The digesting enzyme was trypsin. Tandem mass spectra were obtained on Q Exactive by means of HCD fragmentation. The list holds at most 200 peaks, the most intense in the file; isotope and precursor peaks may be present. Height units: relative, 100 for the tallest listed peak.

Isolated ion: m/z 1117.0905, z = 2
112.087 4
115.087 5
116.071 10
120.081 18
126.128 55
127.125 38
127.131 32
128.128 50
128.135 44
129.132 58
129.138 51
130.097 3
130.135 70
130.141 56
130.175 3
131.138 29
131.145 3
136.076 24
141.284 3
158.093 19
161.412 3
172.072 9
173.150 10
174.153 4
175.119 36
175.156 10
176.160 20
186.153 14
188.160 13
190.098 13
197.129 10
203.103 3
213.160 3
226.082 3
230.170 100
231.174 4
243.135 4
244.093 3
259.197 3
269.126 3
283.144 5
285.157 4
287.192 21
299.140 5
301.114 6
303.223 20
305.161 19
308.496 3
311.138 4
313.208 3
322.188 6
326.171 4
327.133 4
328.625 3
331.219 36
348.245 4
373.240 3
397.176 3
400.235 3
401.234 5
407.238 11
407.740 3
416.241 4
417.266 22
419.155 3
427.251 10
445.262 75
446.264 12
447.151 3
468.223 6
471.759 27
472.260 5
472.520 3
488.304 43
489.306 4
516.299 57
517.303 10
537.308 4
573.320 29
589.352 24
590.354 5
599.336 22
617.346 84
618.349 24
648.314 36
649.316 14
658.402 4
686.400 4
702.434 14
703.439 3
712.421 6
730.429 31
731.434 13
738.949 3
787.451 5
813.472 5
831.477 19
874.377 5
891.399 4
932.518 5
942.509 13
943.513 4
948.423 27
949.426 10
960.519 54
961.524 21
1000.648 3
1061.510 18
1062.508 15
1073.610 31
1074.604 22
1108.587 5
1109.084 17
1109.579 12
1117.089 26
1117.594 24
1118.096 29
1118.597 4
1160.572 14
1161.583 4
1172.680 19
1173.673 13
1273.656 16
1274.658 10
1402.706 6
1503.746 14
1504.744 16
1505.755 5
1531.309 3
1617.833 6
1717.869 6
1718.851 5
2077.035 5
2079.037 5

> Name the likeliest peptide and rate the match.
[TMT6plex]-TNATITELVIGNEYYFR (99%)

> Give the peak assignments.
- 175.119: y1
- 322.188: y2
- 648.314: y4
- 891.399: y6
- 948.423: y7
- 1061.510: y8
- 1160.572: y9
- 1273.656: y10
- 1402.706: y11
- 1503.746: y12
- 1717.869: y14
- 331.219: b1
- 445.262: b2
- 516.299: b3
- 617.346: b4
- 730.429: b5
- 831.477: b6
- 960.519: b7
- 1073.610: b8
- 1172.680: b9
- 158.093: y1-NH3
- 305.161: y2-NH3
- 468.223: y3-NH3
- 874.377: y6-NH3
- 427.251: b2-H2O
- 599.336: b4-H2O
- 712.421: b5-H2O
- 813.472: b6-H2O
- 942.509: b7-H2O
- 303.223: a1
- 417.266: a2
- 488.304: a3
- 589.352: a4
- 702.434: a5
- 1108.587: precursor-NH3 2+
- 1117.089: precursor 2+
- 172.072: int GN
- 213.160: int LV
- 226.082: int NE-H2O
- 243.135: int EL
- 244.093: int NE
- 283.144: int YF-CO
- 285.157: int IGN
- 299.140: int YY-CO
- 301.114: int GNE
- 311.138: int YF
- 327.133: int YY
- 112.087: R-NH3 immonium
- 120.081: F immonium
- 136.076: Y immonium
- 230.170: intact tag
- 126.128: reporter ion
- 127.125: reporter ion
- 127.131: reporter ion
- 128.128: reporter ion
- 128.135: reporter ion
- 129.132: reporter ion
- 129.138: reporter ion
- 130.135: reporter ion
- 130.141: reporter ion
- 131.138: reporter ion
- 131.145: reporter ion
- 231.174: intact tag isotope
- 446.264: b2 isotope
- 489.306: a3 isotope
- 517.303: b3 isotope
- 590.354: a4 isotope
- 618.349: b4 isotope
- 649.316: y4 isotope
- 703.439: a5 isotope
- 731.434: b5 isotope
- 943.513: b7-H2O isotope
- 949.426: y7 isotope
- 961.524: b7 isotope
- 1062.508: y8 isotope
- 1074.604: b8 isotope
- 1117.594: precursor 2+ isotope
- 1118.096: precursor 2+ 2nd isotope
- 1118.597: precursor 2+ 3rd isotope
- 1161.583: y9 isotope
- 1173.673: b9 isotope
- 1274.658: y10 isotope
- 1504.744: y12 isotope
- 1505.755: y12 2nd isotope

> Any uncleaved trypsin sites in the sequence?
Zero missed sites.